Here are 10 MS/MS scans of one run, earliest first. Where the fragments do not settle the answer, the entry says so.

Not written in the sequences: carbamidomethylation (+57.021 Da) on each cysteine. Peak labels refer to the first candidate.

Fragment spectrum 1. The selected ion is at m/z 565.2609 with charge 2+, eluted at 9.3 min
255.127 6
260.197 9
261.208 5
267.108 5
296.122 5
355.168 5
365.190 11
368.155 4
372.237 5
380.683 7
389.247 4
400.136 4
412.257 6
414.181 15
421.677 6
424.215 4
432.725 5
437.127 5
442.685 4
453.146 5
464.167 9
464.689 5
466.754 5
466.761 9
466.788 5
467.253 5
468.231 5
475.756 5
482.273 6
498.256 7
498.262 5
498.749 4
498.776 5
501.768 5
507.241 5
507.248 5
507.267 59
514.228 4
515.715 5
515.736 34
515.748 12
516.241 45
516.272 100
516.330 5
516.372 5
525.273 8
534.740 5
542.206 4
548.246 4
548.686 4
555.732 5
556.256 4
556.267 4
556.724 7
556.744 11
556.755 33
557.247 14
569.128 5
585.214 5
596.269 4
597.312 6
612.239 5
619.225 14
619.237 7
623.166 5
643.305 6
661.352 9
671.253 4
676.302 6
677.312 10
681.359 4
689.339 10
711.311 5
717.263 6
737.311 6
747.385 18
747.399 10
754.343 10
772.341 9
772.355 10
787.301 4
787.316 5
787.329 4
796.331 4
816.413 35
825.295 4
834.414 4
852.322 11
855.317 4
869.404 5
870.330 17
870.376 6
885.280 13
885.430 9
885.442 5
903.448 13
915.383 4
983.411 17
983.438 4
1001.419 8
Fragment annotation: 260.20 y2+ +IK, 747.39 y6+, 834.41 y7+ +S, 1001.42 y8+ +S(ph), 612.24 b5+, 870.33 b7+ +EE, 983.41 b8+ +I, 365.19 y6-H2O++, 816.41 y7-H2O+, 903.45 y8-H3PO4+, 643.31 b6-H3PO4+, 772.34 b7-H3PO4+, 852.32 b7-H2O+, 885.43 b8-H3PO4+, 516.27 precursor-H3PO4++, 556.26 precursor-H2O++, 556.74 precursor-NH3++, 557.25 precursor-NH3++ iso1
Ranked matches:
- KS(ph)STQEEIK [toss-up]
- KSS(ph)TQEEIK [toss-up]
Localization is not certain.
Source protein: Cofilin-2 (CFL2, Q9Y281); Neutral mass: 1128.507 Da

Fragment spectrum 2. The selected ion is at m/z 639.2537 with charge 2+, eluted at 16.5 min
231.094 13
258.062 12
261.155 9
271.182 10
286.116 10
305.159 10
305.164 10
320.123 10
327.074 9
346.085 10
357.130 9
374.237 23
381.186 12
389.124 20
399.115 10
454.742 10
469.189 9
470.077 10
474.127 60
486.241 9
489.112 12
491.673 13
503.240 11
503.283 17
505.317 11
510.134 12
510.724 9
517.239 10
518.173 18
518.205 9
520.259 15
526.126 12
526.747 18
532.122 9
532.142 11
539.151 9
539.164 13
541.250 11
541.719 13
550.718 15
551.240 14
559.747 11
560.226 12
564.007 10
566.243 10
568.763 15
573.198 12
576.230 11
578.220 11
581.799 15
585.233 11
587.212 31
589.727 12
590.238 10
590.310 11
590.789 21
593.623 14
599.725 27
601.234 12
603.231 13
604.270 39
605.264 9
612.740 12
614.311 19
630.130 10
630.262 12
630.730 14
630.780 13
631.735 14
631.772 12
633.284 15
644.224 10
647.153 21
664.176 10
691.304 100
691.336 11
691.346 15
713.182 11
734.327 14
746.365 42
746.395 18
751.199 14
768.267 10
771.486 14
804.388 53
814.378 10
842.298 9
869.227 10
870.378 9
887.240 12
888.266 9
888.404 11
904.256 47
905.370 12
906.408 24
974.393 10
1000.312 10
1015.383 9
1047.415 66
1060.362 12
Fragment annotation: 604.27 y5+, 691.30 y6+ +S, 804.39 y7+ +L, 1047.42 y8+ +Y(ph), 474.13 b3+ +TEY(ph), 587.21 b4+ +L, 842.30 b7-NH3+, 573.20 int. EY(ph)LS
Ranked matches:
- TEY(ph)LSNADER [very likely]
Formula: C49H77N14O24P; Precursor error: -3.5 ppm; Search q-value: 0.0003; Source protein: Cytoplasmic dynein 1 heavy chain 1 (DYNC1H1, Q14204); Neutral mass: 1276.493 Da; Order not shown by the fragments: T1-E2, N6-R10

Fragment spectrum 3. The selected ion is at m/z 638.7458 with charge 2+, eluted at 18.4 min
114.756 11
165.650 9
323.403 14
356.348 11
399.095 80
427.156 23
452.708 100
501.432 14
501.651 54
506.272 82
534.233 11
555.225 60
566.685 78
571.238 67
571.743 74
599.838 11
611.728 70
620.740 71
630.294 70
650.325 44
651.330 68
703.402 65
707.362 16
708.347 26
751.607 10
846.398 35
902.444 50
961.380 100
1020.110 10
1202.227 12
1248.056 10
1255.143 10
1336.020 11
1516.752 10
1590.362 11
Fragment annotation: 506.27 y4+, 650.33 y6+ +SG, 961.38 y9+ +S(ph)SG
Ranked matches:
- EEGS(ph)SGSGPSFR [toss-up]
- EEGSS(ph)GSGPSFR [long shot]
Localization is not certain.
Source protein: M-phase inducer phosphatase 3 (CDC25C, P30307); Neutral mass: 1275.477 Da

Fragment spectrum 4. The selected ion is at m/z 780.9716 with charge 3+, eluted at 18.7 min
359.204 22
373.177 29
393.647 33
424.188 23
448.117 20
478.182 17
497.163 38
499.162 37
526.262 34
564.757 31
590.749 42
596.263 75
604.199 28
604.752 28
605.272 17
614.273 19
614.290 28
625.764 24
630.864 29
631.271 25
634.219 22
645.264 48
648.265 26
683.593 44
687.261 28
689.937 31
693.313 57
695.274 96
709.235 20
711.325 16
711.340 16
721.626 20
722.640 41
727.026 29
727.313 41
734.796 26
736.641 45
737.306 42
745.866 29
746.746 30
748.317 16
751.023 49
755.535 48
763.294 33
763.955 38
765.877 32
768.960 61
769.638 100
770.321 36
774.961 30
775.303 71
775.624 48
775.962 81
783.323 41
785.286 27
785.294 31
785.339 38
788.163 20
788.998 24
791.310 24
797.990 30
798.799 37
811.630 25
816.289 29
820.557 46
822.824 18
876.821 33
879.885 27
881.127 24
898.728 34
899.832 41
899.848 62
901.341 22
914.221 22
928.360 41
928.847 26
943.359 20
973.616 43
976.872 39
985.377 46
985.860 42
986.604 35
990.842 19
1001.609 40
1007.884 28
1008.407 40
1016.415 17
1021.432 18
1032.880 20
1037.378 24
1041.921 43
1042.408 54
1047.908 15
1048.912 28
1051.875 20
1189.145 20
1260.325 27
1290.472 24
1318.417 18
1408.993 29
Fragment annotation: 785.29 y7+, 798.80 y14++, 899.83 y16++ +AM, 928.36 y17++ +G, 985.38 y18++ +N, 1041.92 y19++ +L, 614.27 b6+, 478.18 y4-H2O+, 976.87 y18-NH3++, 596.26 b6-H2O+, 727.31 b7-H2O+, 604.75 b11-H2O++, 648.27 b12-H2O++, 748.32 precursor-H3PO4+++, 774.96 precursor-H2O+++, 775.30 precursor-NH3+++
Ranked matches:
- EELNGAMEHTNSNESDSS(ph)PGR [toss-up]
- EELNGAMEHTNSNES(ph)DSSPGR [long shot]
- EELNGAMEHTNSNESDS(ph)SPGR [long shot]
Localization is not certain.
Source protein: Forkhead box protein P1 (FOXP1, Q9H334); Neutral mass: 2339.893 Da

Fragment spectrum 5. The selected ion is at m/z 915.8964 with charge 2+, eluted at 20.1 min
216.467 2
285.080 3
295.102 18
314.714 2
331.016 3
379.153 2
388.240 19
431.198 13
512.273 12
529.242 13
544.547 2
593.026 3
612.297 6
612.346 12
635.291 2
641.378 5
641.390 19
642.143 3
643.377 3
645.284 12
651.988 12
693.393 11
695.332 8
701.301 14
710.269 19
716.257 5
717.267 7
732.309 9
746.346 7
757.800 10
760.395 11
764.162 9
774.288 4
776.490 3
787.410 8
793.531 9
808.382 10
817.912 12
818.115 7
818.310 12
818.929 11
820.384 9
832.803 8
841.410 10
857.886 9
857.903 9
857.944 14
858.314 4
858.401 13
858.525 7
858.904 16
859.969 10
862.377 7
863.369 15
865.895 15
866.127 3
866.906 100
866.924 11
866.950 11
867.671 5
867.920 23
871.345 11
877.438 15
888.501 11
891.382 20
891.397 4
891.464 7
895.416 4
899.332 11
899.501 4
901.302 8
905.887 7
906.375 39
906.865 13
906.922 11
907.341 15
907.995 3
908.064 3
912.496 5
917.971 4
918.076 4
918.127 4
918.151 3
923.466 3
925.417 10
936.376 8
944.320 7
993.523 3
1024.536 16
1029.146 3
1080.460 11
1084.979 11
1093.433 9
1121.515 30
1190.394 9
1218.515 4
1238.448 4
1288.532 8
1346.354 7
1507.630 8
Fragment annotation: 388.24 y3+ +GRR, 641.39 y6+ +PGV, 808.38 y7+ +S(ph), 895.42 y8+ +S, 1121.52 y10+ +PE, 1288.53 y11+ +S(ph), 701.30 y12++ +I, 710.27 b6+, 936.38 b8+ +PE, 1190.39 b10+ +SS(ph), 512.27 y10-H3PO4++, 612.30 b6-H3PO4+, 925.42 b9-H3PO4+, 866.91 precursor-H3PO4++
Ranked matches:
- VTNDIS(ph)PESS(ph)PGVGRR [very likely]
Formula: C68H117N23O32P2; Precursor error: +3.9 ppm; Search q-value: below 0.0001; Source protein: Pericentriolar material 1 protein (PCM1, Q15154); Neutral mass: 1829.778 Da; Order not shown by the fragments: V1-D4, P7-E8, P11-V13, G14-R16

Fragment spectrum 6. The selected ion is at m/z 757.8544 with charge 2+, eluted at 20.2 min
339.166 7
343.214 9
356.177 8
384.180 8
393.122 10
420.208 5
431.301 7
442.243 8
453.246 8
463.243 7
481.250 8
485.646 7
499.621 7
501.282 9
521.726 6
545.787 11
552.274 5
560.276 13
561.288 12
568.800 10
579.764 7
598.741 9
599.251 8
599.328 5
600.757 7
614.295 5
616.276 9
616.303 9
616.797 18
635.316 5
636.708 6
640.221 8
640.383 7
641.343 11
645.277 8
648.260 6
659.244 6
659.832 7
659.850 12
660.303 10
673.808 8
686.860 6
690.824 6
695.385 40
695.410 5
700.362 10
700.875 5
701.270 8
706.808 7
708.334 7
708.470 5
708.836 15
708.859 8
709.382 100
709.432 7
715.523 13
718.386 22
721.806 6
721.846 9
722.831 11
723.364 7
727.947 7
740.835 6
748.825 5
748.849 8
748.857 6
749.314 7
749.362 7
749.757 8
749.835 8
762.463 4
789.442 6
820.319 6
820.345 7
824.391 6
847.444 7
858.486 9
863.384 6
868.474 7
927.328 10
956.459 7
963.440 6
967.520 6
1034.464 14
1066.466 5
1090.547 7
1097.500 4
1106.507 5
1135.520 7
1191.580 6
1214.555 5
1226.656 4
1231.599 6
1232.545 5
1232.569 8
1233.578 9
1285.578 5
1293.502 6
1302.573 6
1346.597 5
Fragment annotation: 343.21 y3+ +APR, 501.28 y5+ +AS, 695.39 y7+ +PP, 963.44 y9+ +TS(ph), 1034.46 y10+ +A, 1135.52 y11+ +T, 1232.57 y12+ +P, 616.80 y12++, 1346.60 y13+ +N, 673.81 y13++, 552.27 b6+, 820.32 b8+ +TS(ph), 1214.56 y12-H2O+, 635.32 b7-H2O+, 708.86 precursor-H3PO4++, 748.85 precursor-H2O++, 1233.58 y12+ iso1
Ranked matches:
- APNPTATS(ph)PPASAPR [very likely]
- APNPTAT(ph)SPPASAPR [long shot]
Localization is not certain.
Formula: C61H100N19O24P; Precursor error: +1.1 ppm; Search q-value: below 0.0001; Source protein: Coiled-coil domain-containing protein 71 (CCDC71, Q8IV32); Neutral mass: 1513.694 Da; Order not shown by the fragments: A1-P2, T7-S8, A11-S12, A13-R15

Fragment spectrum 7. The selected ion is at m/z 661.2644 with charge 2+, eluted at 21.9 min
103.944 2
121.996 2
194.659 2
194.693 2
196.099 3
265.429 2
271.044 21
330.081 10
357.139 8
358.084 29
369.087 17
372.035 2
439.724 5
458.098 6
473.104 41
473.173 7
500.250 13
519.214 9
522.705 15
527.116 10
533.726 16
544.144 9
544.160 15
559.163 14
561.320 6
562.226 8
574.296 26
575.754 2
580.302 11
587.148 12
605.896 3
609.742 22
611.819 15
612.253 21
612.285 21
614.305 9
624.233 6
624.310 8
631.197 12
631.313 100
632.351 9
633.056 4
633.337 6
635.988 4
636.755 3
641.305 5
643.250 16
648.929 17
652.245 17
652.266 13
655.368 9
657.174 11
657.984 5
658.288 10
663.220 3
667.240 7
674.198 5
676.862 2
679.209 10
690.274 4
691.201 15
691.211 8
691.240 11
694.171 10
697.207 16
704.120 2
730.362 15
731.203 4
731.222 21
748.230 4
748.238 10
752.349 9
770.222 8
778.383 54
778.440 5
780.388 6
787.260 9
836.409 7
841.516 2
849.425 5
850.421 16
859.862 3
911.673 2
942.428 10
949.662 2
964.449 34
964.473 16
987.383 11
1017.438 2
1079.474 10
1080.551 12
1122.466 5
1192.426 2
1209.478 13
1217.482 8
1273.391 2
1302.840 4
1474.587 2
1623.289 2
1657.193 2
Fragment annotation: 574.30 y6+, 631.31 y7+ +G, 778.38 y8+ +F, 849.43 y9+ +A, 964.45 y10+ +D, 358.08 b2+ +NY(ph), 473.10 b3+ +D, 544.14 b4+ +A, 691.21 b5+ +F, 748.23 b6+ +G, 500.25 y5-NH3+, 527.12 b4-NH3+, 674.20 b5-NH3+, 731.20 b6-NH3+, 787.26 b7-H2O+, 330.08 a2+, 663.22 a5+, 612.29 precursor-H3PO4++, 652.27 precursor-H2O++
Ranked matches:
- NY(ph)DAFGGPSTGR [very likely]
Formula: C53H77N16O22P; Precursor error: +0.5 ppm; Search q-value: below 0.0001; Source protein: DBIRD complex subunit ZNF326 (ZNF326, Q5BKZ1); Neutral mass: 1320.514 Da; Order not shown by the fragments: N1-Y2, G7-R12

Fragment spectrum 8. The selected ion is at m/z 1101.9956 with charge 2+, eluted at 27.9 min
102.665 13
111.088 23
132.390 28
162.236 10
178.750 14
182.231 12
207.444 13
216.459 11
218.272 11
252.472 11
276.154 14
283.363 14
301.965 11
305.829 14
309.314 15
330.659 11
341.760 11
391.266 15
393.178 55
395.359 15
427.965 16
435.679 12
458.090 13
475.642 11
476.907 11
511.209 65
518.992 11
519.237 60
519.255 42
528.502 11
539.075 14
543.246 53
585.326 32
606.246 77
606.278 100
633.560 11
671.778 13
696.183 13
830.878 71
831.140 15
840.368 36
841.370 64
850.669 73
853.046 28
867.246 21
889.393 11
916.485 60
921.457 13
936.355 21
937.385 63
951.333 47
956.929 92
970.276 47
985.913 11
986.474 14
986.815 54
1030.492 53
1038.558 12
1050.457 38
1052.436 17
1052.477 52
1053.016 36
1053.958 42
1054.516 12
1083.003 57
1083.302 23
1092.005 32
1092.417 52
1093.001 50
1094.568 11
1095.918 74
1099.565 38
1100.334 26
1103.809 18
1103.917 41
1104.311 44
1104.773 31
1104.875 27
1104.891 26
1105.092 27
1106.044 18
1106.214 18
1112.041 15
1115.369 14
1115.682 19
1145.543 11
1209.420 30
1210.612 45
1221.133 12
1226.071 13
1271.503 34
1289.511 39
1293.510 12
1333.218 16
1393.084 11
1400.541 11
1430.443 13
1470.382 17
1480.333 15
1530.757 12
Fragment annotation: 276.15 y2+ +EK, 519.24 y4+ +QD, 606.28 y5+ +S, 830.88 y15++, 543.25 b5+, 1271.50 b12-NH3+, 1053.02 precursor-H3PO4++, 1093.00 precursor-H2O++
Ranked matches:
- TPESQPDT(ph)PPGTPLVSQDEK [toss-up]
- TPESQPDTPPGT(ph)PLVSQDEK [long shot]
- T(ph)PESQPDTPPGTPLVSQDEK [long shot]
Localization is not certain.
Neutral mass: 2201.977 Da

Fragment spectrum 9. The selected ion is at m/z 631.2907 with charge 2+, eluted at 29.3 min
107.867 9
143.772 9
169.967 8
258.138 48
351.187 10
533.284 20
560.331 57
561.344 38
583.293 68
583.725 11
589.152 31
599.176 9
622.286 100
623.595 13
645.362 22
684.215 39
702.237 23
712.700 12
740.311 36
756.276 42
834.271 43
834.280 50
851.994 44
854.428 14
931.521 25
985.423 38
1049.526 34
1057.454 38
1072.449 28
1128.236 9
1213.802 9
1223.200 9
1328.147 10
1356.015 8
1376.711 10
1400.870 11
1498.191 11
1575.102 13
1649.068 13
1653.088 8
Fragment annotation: 560.33 y5+, 931.52 y8+ +EEL, 589.15 b4+, 702.24 b5+ +L, 684.22 b5-H2O+, 622.29 precursor-H2O++
Ranked matches:
- SY(ph)EELVLSNK [likely]
- S(ph)YEELVLSNK [long shot]
Localization is not certain.
Source protein: Bromodomain and WD repeat-containing protein 1 (BRWD1, Q9NSI6); Neutral mass: 1260.567 Da

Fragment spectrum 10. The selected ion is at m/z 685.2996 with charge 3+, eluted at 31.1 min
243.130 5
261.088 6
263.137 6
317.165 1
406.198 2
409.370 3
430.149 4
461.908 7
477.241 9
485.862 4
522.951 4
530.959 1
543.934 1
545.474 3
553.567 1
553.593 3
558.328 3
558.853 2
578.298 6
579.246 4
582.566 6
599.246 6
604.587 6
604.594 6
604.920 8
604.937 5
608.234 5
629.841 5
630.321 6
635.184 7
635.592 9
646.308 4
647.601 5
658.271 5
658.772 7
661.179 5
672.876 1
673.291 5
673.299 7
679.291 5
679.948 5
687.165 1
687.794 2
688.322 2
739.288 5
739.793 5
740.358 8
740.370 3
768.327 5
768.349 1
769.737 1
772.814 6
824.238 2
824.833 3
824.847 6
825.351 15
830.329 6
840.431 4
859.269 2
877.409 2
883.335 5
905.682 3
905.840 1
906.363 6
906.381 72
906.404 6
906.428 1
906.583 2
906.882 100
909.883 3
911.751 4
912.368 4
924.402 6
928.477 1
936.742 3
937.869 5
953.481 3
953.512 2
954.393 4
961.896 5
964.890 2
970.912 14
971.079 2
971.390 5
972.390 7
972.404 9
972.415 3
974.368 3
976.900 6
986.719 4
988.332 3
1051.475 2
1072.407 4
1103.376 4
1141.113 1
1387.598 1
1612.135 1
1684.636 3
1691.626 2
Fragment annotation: 740.37 y6+, 953.48 y8+ +NV, 477.24 y8++, 646.31 y11++ +NSH, 824.85 y13++ +NY(ph), 906.38 y14++ +Y, 604.59 y14+++, 970.91 y15++ +E, 647.60 y15+++, 243.13 b2+ +LE, 406.20 b3+ +Y, 608.23 b9++, 739.29 b11++ +VY, 954.39 b15++, 961.90 y15-H2O++, 679.29 precursor-H2O+++, 635.18 int. YNY(ph)N, 604.92 y14+++ iso1, 739.79 b11++ iso1
Ranked matches:
- LEYNY(ph)NSHNVYIMADK [near certain]
Formula: C88H129N22O31PS; Precursor error: +5.7 ppm; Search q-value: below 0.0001; Source protein: Green fluorescent protein (GFP, P42212); Neutral mass: 2052.877 Da; Order not shown by the fragments: N4-Y5, N6-H8, I12-D15

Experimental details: Derived from Homo sapiens. HEK293T cells expressing GFP-fused SRC kinase domain variants were compared with GFP-only control cells. Phosphopeptides were enriched and analysed by phosphoproteomics to study the effects of the variants. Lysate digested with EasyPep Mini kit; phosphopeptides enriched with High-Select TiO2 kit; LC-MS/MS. Conditions of this sample: strain: HEK293T; material: cell lysate; extract: TiO2 phosphopeptide enrichment. The peptides come from proteins digested with trypsin.